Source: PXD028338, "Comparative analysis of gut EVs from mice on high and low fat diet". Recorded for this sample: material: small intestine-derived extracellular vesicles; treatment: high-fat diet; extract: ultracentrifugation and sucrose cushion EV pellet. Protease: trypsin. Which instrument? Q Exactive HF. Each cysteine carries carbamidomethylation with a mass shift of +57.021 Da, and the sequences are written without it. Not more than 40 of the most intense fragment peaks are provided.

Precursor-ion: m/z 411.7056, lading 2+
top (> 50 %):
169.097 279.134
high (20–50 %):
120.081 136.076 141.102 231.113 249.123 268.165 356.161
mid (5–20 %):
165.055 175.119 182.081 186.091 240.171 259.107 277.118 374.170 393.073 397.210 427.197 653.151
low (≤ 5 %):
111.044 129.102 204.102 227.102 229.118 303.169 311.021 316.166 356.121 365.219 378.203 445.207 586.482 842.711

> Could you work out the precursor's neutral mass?
821.397 Da, i.e. (m/z − 1.00728) × 2.

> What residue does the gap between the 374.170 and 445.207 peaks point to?
Peak-to-peak difference 71.037; matches alanine (A), residue mass 71.037.

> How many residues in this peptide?
Length: 7 residues.

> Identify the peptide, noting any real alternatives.
EFPAVPY
Confidence: 0.99
Next best: none close

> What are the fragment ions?
immonium F (120.081) | immonium Y (136.076) | internal PA-CO (141.102) | internal PA (169.097) | y1 (182.081) | a2 (249.123) | b2-H2O (259.107) | internal PAV (268.165) | b2 (277.118) | y2 (279.134) | internal FPA (316.166) | b3-H2O (356.161) | internal PAVP (365.219) | b3 (374.170) | y3 (378.203) | b4-H2O (427.197) | b4 (445.207)

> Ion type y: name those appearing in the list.
y1, y2 and y3.

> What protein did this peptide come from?
Pancreatic alpha-amylase 2a5 (Amy2a5, P00688), residues 140 to 146 (shared; other genes: 3).

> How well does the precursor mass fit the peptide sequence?
Compared with the calculated m/z (411.7053), the error amounts to +0.8 ppm.